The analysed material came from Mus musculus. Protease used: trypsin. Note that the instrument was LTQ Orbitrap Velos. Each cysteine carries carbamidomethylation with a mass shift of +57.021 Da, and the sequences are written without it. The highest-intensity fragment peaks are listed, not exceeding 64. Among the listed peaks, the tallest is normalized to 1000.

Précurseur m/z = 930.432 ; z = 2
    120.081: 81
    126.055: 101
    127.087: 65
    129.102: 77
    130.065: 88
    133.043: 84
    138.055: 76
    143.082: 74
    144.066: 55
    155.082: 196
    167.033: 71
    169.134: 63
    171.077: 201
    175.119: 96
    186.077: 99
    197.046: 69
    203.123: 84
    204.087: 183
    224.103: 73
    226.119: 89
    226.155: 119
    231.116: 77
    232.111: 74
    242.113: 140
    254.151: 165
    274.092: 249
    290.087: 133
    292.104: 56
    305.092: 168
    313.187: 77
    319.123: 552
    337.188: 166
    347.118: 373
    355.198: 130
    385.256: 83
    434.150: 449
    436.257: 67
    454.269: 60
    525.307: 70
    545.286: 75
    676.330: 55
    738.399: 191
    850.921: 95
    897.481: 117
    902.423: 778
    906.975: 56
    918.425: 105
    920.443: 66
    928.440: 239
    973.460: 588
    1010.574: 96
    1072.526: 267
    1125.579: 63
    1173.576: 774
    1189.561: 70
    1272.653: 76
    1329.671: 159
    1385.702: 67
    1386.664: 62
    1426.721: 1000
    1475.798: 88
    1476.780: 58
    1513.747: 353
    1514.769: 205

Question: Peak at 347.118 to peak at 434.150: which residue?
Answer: A residue mass of 87.032, that of serine (S), matches the observed gap of 87.032.

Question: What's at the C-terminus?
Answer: R = arginine.

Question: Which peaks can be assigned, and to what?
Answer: [(175.119, "y1 +R"), (385.256, "y3 +PI"), (545.286, "y4 +C"), (676.330, "y5 +M"), (902.423, "y7 +PE"), (973.460, "y8 +A"), (1072.526, "y9 +V"), (1173.576, "y10 +T"), (1272.653, "y11 +V"), (1329.671, "y12 +G"), (1426.721, "y13 +P"), (1513.747, "y14 +S"), (347.118, "b2 +CW"), (434.150, "b3 +S"), (133.043, "a1"), (319.123, "a2"), (127.087, "internal PG-CO"), (155.082, "internal PG"), (224.103, "internal SPG-H2O"), (242.113, "internal SPG"), (254.151, "internal PGV"), (355.198, "internal PGVT"), (454.269, "internal PGVTV"), (525.307, "internal PGVTVA")]

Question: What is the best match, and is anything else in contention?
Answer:
#1 CWSPGVTVAPEMCPIR (prob. 0.99)